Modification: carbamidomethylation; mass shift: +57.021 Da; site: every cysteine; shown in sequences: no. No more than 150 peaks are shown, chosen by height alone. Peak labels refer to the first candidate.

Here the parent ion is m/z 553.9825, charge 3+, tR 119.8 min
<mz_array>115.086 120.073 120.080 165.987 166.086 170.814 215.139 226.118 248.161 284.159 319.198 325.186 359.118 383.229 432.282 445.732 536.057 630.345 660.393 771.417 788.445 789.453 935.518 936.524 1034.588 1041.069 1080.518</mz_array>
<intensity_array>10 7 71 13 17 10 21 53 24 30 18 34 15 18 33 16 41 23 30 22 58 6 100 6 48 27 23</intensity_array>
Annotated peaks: 120.080 is immonium F, 215.139 is b2, 226.118 is int PQ, 248.161 is y2, 284.159 is b3-H2O, 319.198 is y3, 325.186 is int VPQ, 383.229 is b4-H2O, 432.282 is y4, 660.393 is y6, 788.445 is y7, 789.453 is y7 13C, 935.518 is y8, 936.524 is y8 13C, 1034.588 is y9
Match: ITSVPQVFQDILATK
Assignment confidence: 0.99
Modifications: none
Error: +0.8 ppm
Share of listed intensity explained: 71%
Backbone bonds with an ion: 8 of 14
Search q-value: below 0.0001

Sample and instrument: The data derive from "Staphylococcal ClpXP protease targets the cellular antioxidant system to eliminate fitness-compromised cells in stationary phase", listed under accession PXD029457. Organism: Staphylococcus aureus. The study asks how Staphylococcus aureus maintains population fitness in stationary phase after growth with excess glucose, proposing that acetate-induced protein damage triggers ClpXP-dependent cell death by degrading antioxidant capacity. Proteomes of a clpP mutant and wild type were compared in stationary phase, with three biological replicates per group. The digest was prepared with trypsin. Acquisition instrument: Orbitrap Fusion Lumos.